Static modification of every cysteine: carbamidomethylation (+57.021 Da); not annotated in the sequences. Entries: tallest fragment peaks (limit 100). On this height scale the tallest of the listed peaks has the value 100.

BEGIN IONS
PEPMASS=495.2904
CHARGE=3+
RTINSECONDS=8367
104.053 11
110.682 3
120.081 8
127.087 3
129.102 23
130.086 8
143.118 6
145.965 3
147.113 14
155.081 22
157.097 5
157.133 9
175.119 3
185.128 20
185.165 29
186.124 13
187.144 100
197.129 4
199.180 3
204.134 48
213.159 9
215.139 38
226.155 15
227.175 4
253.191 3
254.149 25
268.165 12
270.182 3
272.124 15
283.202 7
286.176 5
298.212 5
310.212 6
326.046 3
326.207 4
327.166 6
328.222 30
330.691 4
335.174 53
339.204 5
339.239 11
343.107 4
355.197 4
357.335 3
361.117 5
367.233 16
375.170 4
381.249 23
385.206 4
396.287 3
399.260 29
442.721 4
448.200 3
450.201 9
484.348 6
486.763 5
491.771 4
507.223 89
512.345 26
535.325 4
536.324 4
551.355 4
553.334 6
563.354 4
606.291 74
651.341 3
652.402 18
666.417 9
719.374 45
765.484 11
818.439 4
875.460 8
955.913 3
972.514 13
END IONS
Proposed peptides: {"TLLALPGVLVGDMGK": 0.99}
Calculated monoisotopic mass: 1482.8480 Da; Matched intensity: 85%; Bonds covered: 13 of 14; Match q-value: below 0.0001
Peak labels: a2 (187.144), y5 (507.223), y6 (606.291), y3 (335.174), y2 (204.134), y7 (719.374), b2 (215.139), b3 (328.222), internal VL-CO (185.165), b4 (399.260), b5 (512.345), internal PGV (254.149), y1-H2O (129.102), b4-H2O (381.249), internal PG (155.081), internal LA (185.128), internal LPGV (367.233), internal VGD (272.124), y1 (147.113), y2-H2O (186.124), y10 (972.514), internal LPG (268.165), b8 (765.484), immonium M (104.053), y4 (450.201), internal LA-CO (157.133), internal VL (213.159), b7 (666.417), y9 (875.460), y1-NH3 (130.086), b3-H2O (310.212), a5 (484.348), internal GV (157.097), y10(2+) (486.763), internal ALPG (339.204), internal GDMG (361.117), internal LLA (298.212), internal LVGD (385.206), y8 (818.439), internal LL (227.175), b2-H2O (197.129), internal GVL (270.182), internal PG-CO (127.087), internal LL-CO (199.180)

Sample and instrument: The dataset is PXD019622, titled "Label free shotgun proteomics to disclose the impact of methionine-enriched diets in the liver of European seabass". Source organism: Dicentrarchus labrax. Conditions of this sample: material: liver; time: 85 days of feeding. Enzymatic digestion was performed using trypsin. Instrument of acquisition: Q Exactive.